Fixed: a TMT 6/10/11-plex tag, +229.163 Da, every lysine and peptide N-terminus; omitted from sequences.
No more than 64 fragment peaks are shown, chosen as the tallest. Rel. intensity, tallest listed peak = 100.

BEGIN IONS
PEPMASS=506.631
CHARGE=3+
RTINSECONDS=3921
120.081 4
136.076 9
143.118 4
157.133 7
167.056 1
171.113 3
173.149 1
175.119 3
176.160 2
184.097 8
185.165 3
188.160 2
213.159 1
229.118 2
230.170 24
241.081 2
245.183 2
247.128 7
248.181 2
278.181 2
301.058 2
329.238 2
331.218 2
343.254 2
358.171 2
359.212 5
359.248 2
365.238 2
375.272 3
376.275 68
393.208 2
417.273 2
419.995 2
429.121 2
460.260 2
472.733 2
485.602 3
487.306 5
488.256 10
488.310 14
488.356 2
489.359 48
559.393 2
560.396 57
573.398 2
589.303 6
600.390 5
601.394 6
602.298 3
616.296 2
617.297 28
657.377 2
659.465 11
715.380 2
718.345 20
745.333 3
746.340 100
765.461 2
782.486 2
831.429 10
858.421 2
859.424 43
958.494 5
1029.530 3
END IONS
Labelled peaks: 376.275: y1 | 489.359: y2 | 245.183: y2^2 | 560.396: y3 | 659.465: y4 | 359.212: b1 | 488.256: b2 | 617.297: b3 | 746.340: b4 | 859.424: b5 | 958.494: b6 | 1029.530: b7 | 359.248: y1-NH3 | 331.218: a1 | 460.260: a2 | 589.303: a3 | 718.345: a4 | 831.429: a5 | 143.118: VA-CO internal | 171.113: VA internal | 185.165: LV-CO internal | 213.159: LV internal | 230.170: tag ion
Ranked matches: {"EEEELVALK": "99%"}
Modified residues: only the fixed ones | Molecular formula: C62[13C]8H118N12[15N]2O22 | Theoretical neutral mass: 1516.8754 Da | Matched intensity: 78% | Bond coverage: 8 of 8 | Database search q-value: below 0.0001 | Neutral mass: 1516.871 Da | Residues the ladder does not order: none

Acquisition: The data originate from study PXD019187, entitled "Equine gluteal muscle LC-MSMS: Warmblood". Source organism: Equus caballus. Recorded for this sample: strain: Warmblood; material: gluteus medius muscle; mixed groups: myofibrillar myopathy and control horses in one TMT10 set; extract: RIPA buffer protein extract, tryptic peptides. The protein sample was treated with trypsin for digestion. The mass spectrometer was Q Exactive HF.